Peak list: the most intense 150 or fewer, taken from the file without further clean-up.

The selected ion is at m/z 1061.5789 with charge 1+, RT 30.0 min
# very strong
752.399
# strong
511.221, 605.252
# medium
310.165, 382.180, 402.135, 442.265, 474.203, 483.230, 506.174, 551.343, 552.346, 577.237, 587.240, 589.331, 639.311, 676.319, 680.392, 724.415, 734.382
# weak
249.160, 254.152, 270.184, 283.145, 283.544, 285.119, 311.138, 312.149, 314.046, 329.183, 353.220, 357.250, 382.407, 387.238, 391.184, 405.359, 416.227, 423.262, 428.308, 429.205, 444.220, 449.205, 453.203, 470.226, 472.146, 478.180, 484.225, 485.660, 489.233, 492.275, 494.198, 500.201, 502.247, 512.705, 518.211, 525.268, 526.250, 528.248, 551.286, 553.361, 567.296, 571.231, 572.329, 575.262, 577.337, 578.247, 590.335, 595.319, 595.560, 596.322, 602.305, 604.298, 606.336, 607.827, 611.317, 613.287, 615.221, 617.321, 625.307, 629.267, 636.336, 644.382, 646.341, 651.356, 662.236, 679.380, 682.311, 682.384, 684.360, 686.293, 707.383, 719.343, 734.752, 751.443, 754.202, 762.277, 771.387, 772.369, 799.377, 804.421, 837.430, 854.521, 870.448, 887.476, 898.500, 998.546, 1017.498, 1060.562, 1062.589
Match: YFAEKLYK
Estimated confidence: 99%
PTMs: none; Calculated monoisotopic mass: 1060.5593 Da; Mass error: +11.6 ppm; Protein match: Annexin A4 (ANXA4, P09525); Organism: Homo sapiens
Ion assignments: 283.15 -> a2, 310.17 -> y2, 311.14 -> b2, 329.18 -> int. AEK, 382.18 -> b3, 423.26 -> y3, 442.27 -> int. AEKL, 483.23 -> a4, 484.23 -> a4 isotope, 511.22 -> b4, 551.34 -> y4, 552.35 -> y4 isotope, 611.32 -> a5, 639.31 -> b5, 680.39 -> y5, 734.38 -> b6-H2O, 751.44 -> y6, 752.40 -> b6, 898.50 -> y7

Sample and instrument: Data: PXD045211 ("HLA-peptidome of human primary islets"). Source species: Homo sapiens. No protease step here; the peptides were measured undigested. Instrument used: timsTOF SCP.